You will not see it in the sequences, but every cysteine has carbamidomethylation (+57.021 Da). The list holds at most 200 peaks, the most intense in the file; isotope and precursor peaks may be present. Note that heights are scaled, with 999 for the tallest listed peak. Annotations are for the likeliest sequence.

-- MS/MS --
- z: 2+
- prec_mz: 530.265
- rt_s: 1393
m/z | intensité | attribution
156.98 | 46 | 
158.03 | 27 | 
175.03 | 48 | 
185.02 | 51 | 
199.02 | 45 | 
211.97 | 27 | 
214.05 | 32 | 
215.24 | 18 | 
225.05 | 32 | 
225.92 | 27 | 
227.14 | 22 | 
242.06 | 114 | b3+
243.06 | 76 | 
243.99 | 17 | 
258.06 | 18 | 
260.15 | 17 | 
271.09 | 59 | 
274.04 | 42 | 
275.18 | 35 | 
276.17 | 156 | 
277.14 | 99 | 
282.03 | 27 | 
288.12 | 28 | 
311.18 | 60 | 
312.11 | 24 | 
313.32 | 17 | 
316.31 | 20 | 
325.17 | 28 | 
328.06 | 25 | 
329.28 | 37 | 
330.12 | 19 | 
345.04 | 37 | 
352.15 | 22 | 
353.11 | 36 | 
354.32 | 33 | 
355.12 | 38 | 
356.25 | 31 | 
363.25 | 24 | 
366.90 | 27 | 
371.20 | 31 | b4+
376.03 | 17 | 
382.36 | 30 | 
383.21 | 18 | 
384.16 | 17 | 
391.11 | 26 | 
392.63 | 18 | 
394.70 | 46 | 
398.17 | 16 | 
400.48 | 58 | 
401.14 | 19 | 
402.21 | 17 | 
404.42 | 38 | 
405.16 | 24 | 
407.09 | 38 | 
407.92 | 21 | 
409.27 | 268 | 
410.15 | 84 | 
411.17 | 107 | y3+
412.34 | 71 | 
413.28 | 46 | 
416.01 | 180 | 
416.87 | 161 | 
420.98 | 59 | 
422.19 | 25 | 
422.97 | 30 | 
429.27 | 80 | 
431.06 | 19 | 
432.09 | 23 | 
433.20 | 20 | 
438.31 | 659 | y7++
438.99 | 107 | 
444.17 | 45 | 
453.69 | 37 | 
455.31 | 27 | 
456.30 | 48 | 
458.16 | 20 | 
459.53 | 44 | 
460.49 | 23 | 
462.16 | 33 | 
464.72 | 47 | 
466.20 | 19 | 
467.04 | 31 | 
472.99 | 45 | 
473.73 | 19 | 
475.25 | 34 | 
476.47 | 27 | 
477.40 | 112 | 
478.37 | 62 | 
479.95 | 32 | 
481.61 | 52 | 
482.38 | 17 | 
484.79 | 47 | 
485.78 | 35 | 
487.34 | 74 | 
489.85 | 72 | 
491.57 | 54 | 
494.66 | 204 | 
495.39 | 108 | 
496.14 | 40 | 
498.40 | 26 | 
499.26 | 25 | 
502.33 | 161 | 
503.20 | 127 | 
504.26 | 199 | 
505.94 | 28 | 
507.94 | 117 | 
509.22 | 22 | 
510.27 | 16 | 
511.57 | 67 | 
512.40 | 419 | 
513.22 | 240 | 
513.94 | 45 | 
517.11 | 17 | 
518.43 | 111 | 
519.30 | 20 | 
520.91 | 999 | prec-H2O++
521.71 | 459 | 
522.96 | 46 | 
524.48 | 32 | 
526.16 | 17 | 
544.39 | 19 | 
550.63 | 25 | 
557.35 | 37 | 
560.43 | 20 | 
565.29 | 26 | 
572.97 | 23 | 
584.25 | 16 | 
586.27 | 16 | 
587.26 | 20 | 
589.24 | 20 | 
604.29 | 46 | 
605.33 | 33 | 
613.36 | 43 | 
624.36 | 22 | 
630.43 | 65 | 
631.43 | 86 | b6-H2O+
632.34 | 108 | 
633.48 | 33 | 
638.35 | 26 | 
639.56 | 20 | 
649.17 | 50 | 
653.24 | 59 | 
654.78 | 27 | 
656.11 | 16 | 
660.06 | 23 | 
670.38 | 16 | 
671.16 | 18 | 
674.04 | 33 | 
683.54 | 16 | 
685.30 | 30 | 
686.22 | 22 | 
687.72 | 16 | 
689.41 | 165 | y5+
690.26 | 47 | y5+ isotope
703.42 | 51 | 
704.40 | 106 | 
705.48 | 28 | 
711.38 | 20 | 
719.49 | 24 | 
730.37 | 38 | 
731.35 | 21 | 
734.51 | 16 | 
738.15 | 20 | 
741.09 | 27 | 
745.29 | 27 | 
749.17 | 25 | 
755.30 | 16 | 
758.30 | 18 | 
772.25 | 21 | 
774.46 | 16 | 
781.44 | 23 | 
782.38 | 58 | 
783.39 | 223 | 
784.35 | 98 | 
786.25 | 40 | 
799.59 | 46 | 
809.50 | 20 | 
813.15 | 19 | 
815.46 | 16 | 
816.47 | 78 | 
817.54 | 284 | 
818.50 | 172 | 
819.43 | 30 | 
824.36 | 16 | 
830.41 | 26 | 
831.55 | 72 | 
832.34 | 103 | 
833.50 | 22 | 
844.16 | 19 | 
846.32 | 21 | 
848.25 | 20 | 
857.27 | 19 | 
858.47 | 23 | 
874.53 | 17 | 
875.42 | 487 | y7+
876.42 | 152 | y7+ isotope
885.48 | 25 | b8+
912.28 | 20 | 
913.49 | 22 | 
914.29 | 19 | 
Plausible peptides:
1) AIGEYDHVR 0.99
Theoretical neutral mass: 1058.5145 Da | Bond coverage: 5 of 8 | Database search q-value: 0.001 | Measured neutral mass: 1058.515 Da | Order not fixed by the main ion series: A1-I2, Y5-D6, H7-V8

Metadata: Digested with trypsin. Fragment ions were generated by CID. Low-resolution MS/MS; allow 0.5 m/z on fragment masses.